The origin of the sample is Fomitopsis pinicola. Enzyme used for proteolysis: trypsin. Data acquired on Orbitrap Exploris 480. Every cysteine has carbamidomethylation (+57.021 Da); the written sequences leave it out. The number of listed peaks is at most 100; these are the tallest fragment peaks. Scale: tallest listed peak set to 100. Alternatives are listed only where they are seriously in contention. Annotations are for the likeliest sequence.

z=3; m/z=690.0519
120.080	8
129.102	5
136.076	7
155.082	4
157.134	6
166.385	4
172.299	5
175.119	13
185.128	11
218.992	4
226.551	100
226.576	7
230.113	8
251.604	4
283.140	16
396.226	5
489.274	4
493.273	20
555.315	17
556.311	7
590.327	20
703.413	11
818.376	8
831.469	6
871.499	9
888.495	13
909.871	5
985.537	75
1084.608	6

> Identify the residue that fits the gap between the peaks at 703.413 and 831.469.
The gap amounts to 128.056; the matching residue is glutamine (Q) at residue mass 128.059.

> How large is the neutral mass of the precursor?
2067.134 Da, where the mass equals 3 times (m/z − 1.00728).

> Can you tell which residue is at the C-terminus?
That is arginine (R).

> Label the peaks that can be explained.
{"y10": 985.537, "y10²⁺": 493.273, "y6": 590.327, "b6": 555.315, "int. PGQ": 283.140, "y9": 888.495, "y1": 175.119, "y7": 703.413, "b2": 185.128, "int. TQ": 230.113, "a2": 157.134, "y8": 831.469, "y11": 1084.608, "int. PGQI": 396.226, "int. PG": 155.082, "y5": 489.274}

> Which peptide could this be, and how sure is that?
1. IAAADLLSTQVPGQITSAGVR [confident, 99%]

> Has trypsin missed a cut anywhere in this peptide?
No missed cleavages.

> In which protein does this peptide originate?
malate synthase (FOMPIDRAFT_1021806, S8FTN2, Fomitopsis schrenkii), residues 394 to 414.

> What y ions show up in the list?
y1, y5, y6, y7, y8, y9, y10 and y11.